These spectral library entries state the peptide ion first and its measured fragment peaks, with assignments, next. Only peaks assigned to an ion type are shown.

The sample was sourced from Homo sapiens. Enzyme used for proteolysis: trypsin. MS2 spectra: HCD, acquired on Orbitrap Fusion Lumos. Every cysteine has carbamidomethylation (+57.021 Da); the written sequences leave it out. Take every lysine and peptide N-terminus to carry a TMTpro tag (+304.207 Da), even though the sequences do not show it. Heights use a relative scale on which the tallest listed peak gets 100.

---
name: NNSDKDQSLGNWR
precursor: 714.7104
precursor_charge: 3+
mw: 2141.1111
mzs: [158.092, 159.091, 175.118, 305.214, 344.171, 361.197, 419.256, 458.214, 532.262, 533.298, 641.845, 645.344, 704.386, 705.876, 732.376, 735.358, 842.423, 843.413, 860.435, 891.465, 975.461]
intensities: [7, 11, 27, 14, 10, 8, 10, 7, 16, 6, 11, 11, 11, 6, 15, 17, 9, 18, 100, 5, 14]
ann: ["y1-NH3", "immonium W", "y1", "tag ion", "y2-NH3", "y2", "b1", "y3-NH3", "y4", "b2", "b6(2+)", "y5", "y9(2+)", "b7(2+)", "y6", "b4", "y7-H2O", "y7-NH3", "y7", "b11(2+)", "y8"]
Probability: 99%

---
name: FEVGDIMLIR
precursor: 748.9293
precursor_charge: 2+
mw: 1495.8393
mzs: [120.080, 175.119, 271.176, 305.214, 358.215, 384.259, 424.288, 452.282, 532.327, 581.325, 645.409, 680.393, 817.457, 852.440, 916.525, 965.523, 1045.567, 1096.563, 1209.647]
intensities: [8, 37, 8, 15, 6, 5, 6, 10, 8, 19, 100, 7, 10, 54, 25, 26, 13, 20, 8]
ann: ["immonium F", "y1", "y2-NH3", "tag ion", "int. IML", "y3-NH3", "a1", "b1", "y4", "b2", "y5", "b3", "y7", "b5", "y8", "b6", "y9", "b7", "b8"]
Probability: 90%

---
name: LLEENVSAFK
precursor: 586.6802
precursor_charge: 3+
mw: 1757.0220
mzs: [120.080, 226.082, 244.092, 299.697, 305.214, 390.303, 418.298, 451.319, 531.382, 598.387, 652.398, 660.424, 669.425, 756.456, 789.466, 875.514, 903.509]
intensities: [30, 7, 5, 5, 19, 11, 36, 100, 30, 39, 5, 39, 19, 35, 39, 5, 52]
ann: ["immonium F", "int. EN-H2O", "int. EN", "y2(2+)", "tag ion", "a1", "b1", "y1", "b2", "y2", "y3-NH3", "b3", "y3", "y4", "b4", "a5", "b5"]
Probability: 99%